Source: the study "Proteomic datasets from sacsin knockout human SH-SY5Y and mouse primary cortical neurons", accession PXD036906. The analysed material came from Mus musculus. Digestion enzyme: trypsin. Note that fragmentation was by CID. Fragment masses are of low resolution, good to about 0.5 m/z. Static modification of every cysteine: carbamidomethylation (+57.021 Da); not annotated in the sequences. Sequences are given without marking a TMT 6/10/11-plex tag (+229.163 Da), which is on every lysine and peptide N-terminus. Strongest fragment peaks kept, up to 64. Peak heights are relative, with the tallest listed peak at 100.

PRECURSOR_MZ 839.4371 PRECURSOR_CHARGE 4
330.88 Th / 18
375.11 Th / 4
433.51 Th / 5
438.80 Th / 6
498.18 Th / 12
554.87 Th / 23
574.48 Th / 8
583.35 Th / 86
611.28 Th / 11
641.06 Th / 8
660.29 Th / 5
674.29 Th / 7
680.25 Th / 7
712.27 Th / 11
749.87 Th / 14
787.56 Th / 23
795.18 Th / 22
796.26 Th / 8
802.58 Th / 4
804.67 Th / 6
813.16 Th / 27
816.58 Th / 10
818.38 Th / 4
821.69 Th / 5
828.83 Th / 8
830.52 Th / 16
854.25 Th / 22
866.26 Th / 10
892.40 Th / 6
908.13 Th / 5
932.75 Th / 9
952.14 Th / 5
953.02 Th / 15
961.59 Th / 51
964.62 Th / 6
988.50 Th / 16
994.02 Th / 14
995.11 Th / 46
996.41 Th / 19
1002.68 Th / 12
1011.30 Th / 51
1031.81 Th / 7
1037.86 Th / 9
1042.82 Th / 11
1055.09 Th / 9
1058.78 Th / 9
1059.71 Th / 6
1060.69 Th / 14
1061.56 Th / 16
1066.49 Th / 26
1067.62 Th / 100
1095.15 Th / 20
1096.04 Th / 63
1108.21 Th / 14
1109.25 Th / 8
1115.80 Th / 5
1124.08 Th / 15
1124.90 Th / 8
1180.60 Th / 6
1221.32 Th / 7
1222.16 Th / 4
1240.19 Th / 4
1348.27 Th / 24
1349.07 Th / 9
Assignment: YASEDAELLLVGNKLDCETDREISR, 0.99
Chemical formula: C137[13C]8H238N36[15N]2O50S | Matched intensity: 67% | Taxon: Mus musculus
Peak identities: 375.11 -> y3, 660.29 -> y5, 583.35 -> y9++, 932.75 -> y13++, 961.59 -> y14++, 1011.30 -> y15++, 674.29 -> y15+++, 1067.62 -> y16++, 1124.08 -> y17++, 749.87 -> y17+++, 1180.60 -> y18++, 787.56 -> y18+++, 830.52 -> y19+++, 854.25 -> y20+++, 892.40 -> y21+++, 680.25 -> b4, 795.18 -> b5, 866.26 -> b6, 995.11 -> b7, 498.18 -> b7++, 1108.21 -> b8, 1221.32 -> b9, 611.28 -> b9++, 802.58 -> b13++, 1037.86 -> b15++, 1096.04 -> b16++, 1240.19 -> b18++, 1348.27 -> b20++, 994.02 -> b22+++, 1060.69 -> b24+++, 796.26 -> b5 isotope, 1109.25 -> b8 isotope, 1222.16 -> b9 isotope